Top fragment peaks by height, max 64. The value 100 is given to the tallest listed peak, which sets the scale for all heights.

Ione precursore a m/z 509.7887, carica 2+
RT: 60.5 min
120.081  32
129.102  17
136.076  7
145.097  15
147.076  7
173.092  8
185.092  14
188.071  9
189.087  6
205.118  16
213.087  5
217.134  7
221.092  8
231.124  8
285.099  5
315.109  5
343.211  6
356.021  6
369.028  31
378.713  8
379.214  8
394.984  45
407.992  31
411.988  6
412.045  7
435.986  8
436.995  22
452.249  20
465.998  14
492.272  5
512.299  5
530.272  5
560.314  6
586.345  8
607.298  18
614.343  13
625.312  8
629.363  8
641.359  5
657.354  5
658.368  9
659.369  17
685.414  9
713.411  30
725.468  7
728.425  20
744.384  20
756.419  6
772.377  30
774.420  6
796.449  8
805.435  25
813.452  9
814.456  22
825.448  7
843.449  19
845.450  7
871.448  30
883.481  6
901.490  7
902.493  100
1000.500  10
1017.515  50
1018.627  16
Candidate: FPRNVVTSV
Estimated confidence: 99%
Could also be: none
Mods: none; Chemical formula: C46H75N13O13; Monoisotopic mass: 1017.5607 Da; Cleavages seen: 4 of 8; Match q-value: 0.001; Order taken from the database: F1-V5
Peak assignments:
120.081  32 = immonium F
129.102  17 = unassigned
136.076  7 = unassigned
145.097  15 = unassigned
147.076  7 = unassigned
173.092  8 = unassigned
185.092  14 = unassigned
188.071  9 = unassigned
189.087  6 = unassigned
205.118  16 = y(2)+
213.087  5 = unassigned
217.134  7 = a(2)+
221.092  8 = unassigned
231.124  8 = unassigned
285.099  5 = unassigned
315.109  5 = unassigned
343.211  6 = unassigned
356.021  6 = unassigned
369.028  31 = unassigned
378.713  8 = unassigned
379.214  8 = y(7)-NH3++
394.984  45 = unassigned
407.992  31 = unassigned
411.988  6 = unassigned
412.045  7 = unassigned
435.986  8 = unassigned
436.995  22 = unassigned
452.249  20 = unassigned
465.998  14 = unassigned
492.272  5 = unassigned
512.299  5 = unassigned
530.272  5 = unassigned
560.314  6 = unassigned
586.345  8 = a(5)+
607.298  18 = unassigned
614.343  13 = b(5)+
625.312  8 = unassigned
629.363  8 = unassigned
641.359  5 = unassigned
657.354  5 = unassigned
658.368  9 = unassigned
659.369  17 = unassigned
685.414  9 = a(6)+
713.411  30 = b(6)+
725.468  7 = unassigned
728.425  20 = unassigned
744.384  20 = unassigned
756.419  6 = unassigned
772.377  30 = unassigned
774.420  6 = unassigned
796.449  8 = b(7)-H2O+
805.435  25 = unassigned
813.452  9 = unassigned
814.456  22 = b(7)+
825.448  7 = unassigned
843.449  19 = unassigned
845.450  7 = unassigned
871.448  30 = unassigned
883.481  6 = b(8)-H2O+
901.490  7 = b(8)+
902.493  100 = unassigned
1000.500  10 = unassigned
1017.515  50 = unassigned
1018.627  16 = unassigned

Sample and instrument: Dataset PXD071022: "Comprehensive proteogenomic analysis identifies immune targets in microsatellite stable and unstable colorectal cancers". Derived from Homo sapiens. Sample conditions: material: primary tumor tissue (colon); clinical group: colorectal adenocarcinoma; extract: HLA class I peptides (W6/32 immunoprecipitation). No digest: the peptides were measured without adding a protease. Instrument: Orbitrap Ascend.